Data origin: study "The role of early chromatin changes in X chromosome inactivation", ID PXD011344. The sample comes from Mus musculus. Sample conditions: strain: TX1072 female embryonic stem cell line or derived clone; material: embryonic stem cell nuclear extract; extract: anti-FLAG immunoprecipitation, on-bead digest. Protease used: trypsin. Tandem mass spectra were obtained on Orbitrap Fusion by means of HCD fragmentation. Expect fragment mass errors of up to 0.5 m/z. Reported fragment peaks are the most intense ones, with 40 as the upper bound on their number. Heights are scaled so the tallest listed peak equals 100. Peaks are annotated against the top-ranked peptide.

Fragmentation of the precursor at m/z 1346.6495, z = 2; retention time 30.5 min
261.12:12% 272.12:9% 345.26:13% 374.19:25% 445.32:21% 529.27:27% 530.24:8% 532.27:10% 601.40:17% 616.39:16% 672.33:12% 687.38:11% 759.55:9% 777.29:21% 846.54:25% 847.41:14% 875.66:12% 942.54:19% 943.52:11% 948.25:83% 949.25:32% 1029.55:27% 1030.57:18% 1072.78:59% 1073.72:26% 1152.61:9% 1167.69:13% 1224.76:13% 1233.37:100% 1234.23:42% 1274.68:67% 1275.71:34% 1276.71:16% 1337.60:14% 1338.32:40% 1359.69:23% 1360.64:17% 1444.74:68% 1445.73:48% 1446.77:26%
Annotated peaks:
| m/z | ion |
|---|---|
| 1233.37 | y26^2 |
| 1029.55 | y11 |
| 529.27 | y5 |
| 846.54 | b8 |
| 1359.69 | y15 |
| 942.54 | y10 |
| 1030.57 | b10 |
| 601.40 | b5 |
| 1360.64 | y15 M+1 |
| 616.39 | y6 |
| 1337.60 | prec-H2O^2 |
| 847.41 | b8 M+1 |
| 345.26 | y3 |
| 672.33 | b6 |
| 875.66 | y19^2 |
| 687.38 | y7 |
| 943.52 | b9 |
| 759.55 | b7 |
| 530.24 | y5 M+1 |
Proposed peptide: KVPYLASSPSTSDGGTDSPGTASPSPTK
Confidence: very strong
Modifications: none; Formula: C114H182N30O45; Monoisotopic mass: 2691.2875 Da; Precursor mass error: -1.1 ppm; Backbone bonds with an ion: 14 of 27; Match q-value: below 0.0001; Source protein: BTB/POZ domain-containing protein KCTD3 (Kctd3, Q8BFX3); Position in protein: 769-796; Protein's organism: Mus musculus; Neutral mass: 2691.284 Da; Order not fixed by the main ion series: K1-V2, P3-L5, T11-D13, G14-D17, P19-T21, P24-S25, P26-K28